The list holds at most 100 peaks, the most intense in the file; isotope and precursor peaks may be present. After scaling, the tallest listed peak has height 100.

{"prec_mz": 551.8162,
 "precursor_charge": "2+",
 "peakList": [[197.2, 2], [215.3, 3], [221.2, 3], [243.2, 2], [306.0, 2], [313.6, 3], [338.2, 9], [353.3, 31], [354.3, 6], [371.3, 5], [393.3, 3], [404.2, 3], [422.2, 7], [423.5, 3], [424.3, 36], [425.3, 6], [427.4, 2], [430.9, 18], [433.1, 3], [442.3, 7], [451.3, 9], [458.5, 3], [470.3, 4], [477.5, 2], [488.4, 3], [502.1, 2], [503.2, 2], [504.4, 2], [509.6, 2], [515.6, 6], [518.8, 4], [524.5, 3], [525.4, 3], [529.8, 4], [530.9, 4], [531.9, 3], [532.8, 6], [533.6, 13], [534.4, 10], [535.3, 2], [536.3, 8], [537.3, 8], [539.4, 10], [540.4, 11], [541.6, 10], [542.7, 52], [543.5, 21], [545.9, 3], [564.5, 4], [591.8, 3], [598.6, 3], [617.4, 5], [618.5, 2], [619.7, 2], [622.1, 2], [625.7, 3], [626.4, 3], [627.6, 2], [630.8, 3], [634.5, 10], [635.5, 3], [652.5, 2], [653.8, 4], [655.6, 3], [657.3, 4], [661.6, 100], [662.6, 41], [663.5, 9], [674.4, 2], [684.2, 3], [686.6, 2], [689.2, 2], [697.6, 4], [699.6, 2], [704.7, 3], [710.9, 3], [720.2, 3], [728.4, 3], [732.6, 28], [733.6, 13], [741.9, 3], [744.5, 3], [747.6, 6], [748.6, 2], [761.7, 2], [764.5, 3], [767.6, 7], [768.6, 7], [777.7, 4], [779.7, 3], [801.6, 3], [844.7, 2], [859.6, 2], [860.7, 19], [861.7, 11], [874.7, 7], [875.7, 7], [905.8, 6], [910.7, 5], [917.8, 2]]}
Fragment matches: [(338.2, "y2 +YR"), (451.3, "y3 +L"), (564.5, "y4 +I"), (661.6, "y5 +P"), (732.6, "y6 +A"), (860.7, "y7 +Q"), (430.9, "y7++"), (243.2, "b2 +EI"), (371.3, "b3 +Q"), (442.3, "b4 +A"), (539.4, "b5 +P"), (652.5, "b6 +I"), (353.3, "b3-H2O"), (424.3, "b4-H2O"), (634.5, "b6-H2O"), (747.6, "b7-H2O"), (910.7, "b8-H2O"), (215.3, "a2"), (542.7, "precursor-H2O++"), (662.6, "y5 M+1"), (733.6, "y6 M+1"), (861.7, "y7 M+1")]
Candidates, best first:
1) EIQAPILYR, 99%
Modifications: none; Elemental formula: C51H83N13O14; Monoisotopic mass: 1101.6182 Da; Mass error: -0.4 ppm; Explained intensity: 57%; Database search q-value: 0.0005; Observed mass: 1101.618 Da

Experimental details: The sample material stems from Selaginella moellendorffii. Sample details: run type: fraction series; material: green tissue; extract: native protein extract, size exclusion chromatography; fraction: SEC fraction 06. Digest: trypsin. MS used: Orbitrap Fusion Lumos. The fragment scans are low resolution (about ±0.5 m/z).